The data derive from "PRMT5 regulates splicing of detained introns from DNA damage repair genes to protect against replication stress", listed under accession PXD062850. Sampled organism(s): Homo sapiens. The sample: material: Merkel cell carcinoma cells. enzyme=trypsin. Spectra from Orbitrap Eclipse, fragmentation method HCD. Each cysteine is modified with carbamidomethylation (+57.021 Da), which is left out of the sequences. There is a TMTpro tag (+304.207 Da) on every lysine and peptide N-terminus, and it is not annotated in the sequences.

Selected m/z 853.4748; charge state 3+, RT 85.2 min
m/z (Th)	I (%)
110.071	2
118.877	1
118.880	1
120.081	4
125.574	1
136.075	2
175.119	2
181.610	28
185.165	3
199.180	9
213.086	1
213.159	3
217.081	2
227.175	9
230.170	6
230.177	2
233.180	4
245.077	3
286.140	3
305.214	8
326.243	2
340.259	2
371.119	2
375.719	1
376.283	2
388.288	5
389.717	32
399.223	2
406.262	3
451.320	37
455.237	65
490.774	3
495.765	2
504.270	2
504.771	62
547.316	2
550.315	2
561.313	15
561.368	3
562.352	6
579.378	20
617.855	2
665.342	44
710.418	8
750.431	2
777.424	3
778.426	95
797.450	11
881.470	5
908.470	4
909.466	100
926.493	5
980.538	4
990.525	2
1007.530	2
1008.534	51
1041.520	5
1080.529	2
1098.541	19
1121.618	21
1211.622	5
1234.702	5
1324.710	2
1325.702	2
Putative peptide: TGSDLMVLLLLGDESMQK, 99%
Precursor mass error: +1.3 ppm
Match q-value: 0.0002
From protein: Rap1 GTPase-GDP dissociation stimulator 1 (RAP1GDS1, P52306)
Species: Homo sapiens
Explained peaks: 451.320: y1, 579.378: y2, 710.418: y3, 797.450: y4, 926.493: y5, 1041.520: y6, 1098.541: y7, 1211.622: y8, 1324.710: y9, 406.262: b1, 550.315: b3, 665.342: b4, 778.426: b5, 909.466: b6, 1008.534: b7, 1121.618: b8, 1234.702: b9, 561.368: y2-H2O, 562.352: y2-NH3, 455.237: y5-NH3 2+, 1080.529: y7-H2O, 990.525: b7-H2O, 750.431: a5, 881.470: a6, 980.538: a7, 185.165: int. VL-CO, 199.180: int. LL-CO, 213.159: int. VL, 217.081: int. ES, 227.175: int. LL, 245.077: int. DE, 286.140: int. LGD, 326.243: int. VLL, 340.259: int. LLL, 399.223: int. LLGD, 305.214: cleaved tag, 1325.702: y9 isotope